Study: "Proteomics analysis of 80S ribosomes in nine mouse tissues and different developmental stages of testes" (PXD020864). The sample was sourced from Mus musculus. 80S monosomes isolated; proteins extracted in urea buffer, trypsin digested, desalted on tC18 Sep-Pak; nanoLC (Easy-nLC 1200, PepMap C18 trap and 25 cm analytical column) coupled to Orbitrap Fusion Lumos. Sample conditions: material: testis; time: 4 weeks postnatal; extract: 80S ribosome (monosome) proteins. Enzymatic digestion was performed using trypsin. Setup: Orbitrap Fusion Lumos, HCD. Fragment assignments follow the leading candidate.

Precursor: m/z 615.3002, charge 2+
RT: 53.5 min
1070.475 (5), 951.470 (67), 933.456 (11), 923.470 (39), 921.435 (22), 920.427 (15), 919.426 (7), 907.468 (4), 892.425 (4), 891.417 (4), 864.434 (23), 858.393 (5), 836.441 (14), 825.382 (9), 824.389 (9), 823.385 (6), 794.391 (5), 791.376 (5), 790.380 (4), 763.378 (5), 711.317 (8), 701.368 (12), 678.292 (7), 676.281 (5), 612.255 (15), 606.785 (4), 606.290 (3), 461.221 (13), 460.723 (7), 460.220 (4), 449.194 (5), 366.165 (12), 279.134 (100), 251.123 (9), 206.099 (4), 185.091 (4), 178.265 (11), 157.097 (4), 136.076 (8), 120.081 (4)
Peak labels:
* 279.13 = y(2) +PY
* 366.17 = y(3) +S
* 701.37 = b(6)
* 864.43 = b(7) +Y
* 951.47 = b(8) +S
* 933.46 = b(8)-H2O
* 836.44 = a(7)
* 923.47 = a(8)
* 606.29 = precursor-H2O^2+
* 606.79 = precursor-NH3^2+
* 157.10 = int. SP-CO
* 185.09 = int. SP
* 136.08 = imm. Y
Call: AR[+28.0313]ATSWYSPY
Match confidence: outside chance